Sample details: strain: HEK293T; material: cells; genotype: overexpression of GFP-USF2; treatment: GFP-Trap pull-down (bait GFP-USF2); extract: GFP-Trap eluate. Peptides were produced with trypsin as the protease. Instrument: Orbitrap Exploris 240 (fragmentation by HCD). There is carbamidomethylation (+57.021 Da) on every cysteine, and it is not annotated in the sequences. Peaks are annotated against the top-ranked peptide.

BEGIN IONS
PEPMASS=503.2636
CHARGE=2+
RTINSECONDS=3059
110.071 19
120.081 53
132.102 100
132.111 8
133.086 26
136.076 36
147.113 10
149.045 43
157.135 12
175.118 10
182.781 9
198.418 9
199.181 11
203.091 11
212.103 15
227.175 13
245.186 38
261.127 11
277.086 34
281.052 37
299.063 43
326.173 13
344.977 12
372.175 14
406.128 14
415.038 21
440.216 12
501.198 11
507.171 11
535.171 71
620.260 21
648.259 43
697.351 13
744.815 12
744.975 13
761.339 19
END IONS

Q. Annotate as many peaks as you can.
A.
132.102,y1
245.186,y2
277.086,b2
406.128,b3
535.171,b4
648.259,b5
761.339,b6
227.175,y2-H2O
620.260,a5
372.175,int(EEI)

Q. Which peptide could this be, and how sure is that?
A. {"M(ox)EEEILLL": 0.99}

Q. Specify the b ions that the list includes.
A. b2, b3, b4, b5 and b6.

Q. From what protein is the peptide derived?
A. Myosin-10 (MYH10, P35580), residues 983 to 990.

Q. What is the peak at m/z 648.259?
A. You are looking at b5 at m/z 648.259, which corresponds to the first 5 residues (MEEEI), charge 1+.

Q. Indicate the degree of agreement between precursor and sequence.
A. The theoretical m/z is 503.2623, which gives an error of +2.6 ppm.